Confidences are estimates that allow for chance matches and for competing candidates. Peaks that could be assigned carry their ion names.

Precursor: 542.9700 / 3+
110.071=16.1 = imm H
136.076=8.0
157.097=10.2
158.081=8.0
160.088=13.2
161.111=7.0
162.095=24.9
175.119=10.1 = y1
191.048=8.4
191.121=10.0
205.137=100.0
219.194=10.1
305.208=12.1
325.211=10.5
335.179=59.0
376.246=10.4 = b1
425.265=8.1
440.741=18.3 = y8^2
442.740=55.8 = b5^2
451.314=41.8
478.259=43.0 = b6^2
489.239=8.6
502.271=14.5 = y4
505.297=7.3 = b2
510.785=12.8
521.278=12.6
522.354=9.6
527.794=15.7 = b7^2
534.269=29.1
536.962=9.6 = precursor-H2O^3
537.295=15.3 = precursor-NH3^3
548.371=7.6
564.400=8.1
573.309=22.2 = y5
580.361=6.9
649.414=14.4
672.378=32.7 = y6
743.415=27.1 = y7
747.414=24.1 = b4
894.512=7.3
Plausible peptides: {"[+304.2054]-AELEHAVAQAQR": "firm, 99%"}
PTMs: an iTRAQ 8-plex tag on the N-terminus
Calculated monoisotopic mass: 1625.8792 Da
Mass error: +5.5 ppm
Intensity explained: 42%
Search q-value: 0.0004
Protein: Uncharacterized protein (PTTT1_LOCUS53746, A0A8J9TP36)
Precursor neutral mass: 1625.888 Da
Residues the ladder does not order: L3-E4, Q9-Q11

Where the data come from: The origin of the sample is Phaeodactylum tricornutum. Recorded for this sample: material: cells. The digesting enzyme was trypsin. The instrument in this experiment was LTQ Orbitrap Velos.